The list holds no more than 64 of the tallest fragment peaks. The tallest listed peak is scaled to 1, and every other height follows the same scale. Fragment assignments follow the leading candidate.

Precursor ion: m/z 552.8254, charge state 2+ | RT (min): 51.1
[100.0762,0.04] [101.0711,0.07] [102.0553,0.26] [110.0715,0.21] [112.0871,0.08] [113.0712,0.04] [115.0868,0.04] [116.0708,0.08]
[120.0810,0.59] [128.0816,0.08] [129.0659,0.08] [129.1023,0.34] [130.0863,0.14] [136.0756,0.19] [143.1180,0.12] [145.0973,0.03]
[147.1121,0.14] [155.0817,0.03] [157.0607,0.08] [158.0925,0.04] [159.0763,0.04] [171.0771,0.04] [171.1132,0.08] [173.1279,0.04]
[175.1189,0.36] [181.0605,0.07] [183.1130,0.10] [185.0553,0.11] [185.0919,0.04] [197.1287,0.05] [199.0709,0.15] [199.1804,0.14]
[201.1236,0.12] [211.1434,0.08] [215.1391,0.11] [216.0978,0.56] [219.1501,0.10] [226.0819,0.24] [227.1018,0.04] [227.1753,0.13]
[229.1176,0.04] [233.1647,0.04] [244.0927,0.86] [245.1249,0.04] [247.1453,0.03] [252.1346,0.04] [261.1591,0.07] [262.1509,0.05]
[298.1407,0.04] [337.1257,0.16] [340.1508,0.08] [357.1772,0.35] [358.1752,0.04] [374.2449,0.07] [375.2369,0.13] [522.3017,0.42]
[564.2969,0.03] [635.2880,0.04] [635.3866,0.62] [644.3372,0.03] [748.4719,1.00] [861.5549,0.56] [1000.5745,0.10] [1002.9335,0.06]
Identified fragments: 175.12 (y1), 262.15 (y2), 375.24 (y3), 522.30 (y4), 635.39 (y5), 748.47 (y6), 861.55 (y7), 244.09 (b2), 357.18 (b3), 158.09 (y1-NH3), 245.12 (y2-NH3), 226.08 (b2-H2O), 340.15 (b3-NH3), 216.10 (a2), 173.13 (int. LS-CO), 183.11 (int. LS-H2O), 199.18 (int. IL-CO), 201.12 (int. LS), 227.18 (int. IL), 233.16 (int. LF-CO), 261.16 (int. LF), 374.24 (int. LLF), 102.06 (imm(E)), 112.09 (imm(R-NH3)), 120.08 (imm(F))
Suggested sequence: NEILLFLSR, 0.99
PTMs: none; Molecular formula: C51H85N13O14; Calculated monoisotopic mass: 1103.6339 Da; Bond coverage: 7 of 8; Residues the ladder does not order: N1-E2

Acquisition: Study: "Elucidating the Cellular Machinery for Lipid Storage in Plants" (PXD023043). The sample comes from Nicotiana benthamiana. The sample: material: leaf GFP affinity capture eluate; extract: GFP-Trap pull-down, in-gel trypsin digest. The peptides result from digestion with trypsin. Measured on Q Exactive.